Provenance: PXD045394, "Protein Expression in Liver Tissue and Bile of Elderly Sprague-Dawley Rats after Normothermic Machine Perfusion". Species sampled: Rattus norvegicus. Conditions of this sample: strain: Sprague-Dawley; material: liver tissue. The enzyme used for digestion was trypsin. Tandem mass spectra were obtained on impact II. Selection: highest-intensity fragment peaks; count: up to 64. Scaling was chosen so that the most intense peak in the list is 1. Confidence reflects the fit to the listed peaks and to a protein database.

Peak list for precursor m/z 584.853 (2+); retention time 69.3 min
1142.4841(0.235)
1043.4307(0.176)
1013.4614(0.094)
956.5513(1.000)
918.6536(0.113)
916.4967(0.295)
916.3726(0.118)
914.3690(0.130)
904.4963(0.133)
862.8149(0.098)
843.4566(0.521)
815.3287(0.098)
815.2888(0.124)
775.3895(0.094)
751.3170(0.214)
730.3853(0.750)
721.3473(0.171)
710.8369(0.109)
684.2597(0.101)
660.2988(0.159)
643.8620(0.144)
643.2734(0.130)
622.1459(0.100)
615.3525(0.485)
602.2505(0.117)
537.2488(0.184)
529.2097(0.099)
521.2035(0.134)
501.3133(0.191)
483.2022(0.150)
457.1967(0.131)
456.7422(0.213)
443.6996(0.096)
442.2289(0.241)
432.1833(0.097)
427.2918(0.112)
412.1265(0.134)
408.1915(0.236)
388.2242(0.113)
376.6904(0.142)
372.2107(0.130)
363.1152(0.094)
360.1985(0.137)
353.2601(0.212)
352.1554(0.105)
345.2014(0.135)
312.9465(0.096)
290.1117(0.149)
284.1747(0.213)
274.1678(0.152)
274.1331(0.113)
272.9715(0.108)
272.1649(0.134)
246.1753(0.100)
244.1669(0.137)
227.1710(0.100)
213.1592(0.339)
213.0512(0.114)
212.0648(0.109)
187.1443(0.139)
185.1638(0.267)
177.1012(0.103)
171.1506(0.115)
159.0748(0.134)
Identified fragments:
956.5513  y8
730.3853  y6
843.4566  y7
615.3525  y5
213.1592  b2
185.1638  a2
501.3133  y4
388.2242  y3
Shortlist:
  LVLLDNLNVR [0.99]
Modified residues: none
Formula: C52H93N15O15
Calculated mass: 1167.6976 Da
Bond coverage: 6 of 9
Measured neutral mass: 1167.691 Da
Order not shown by the fragments: L1-V2, N8-R10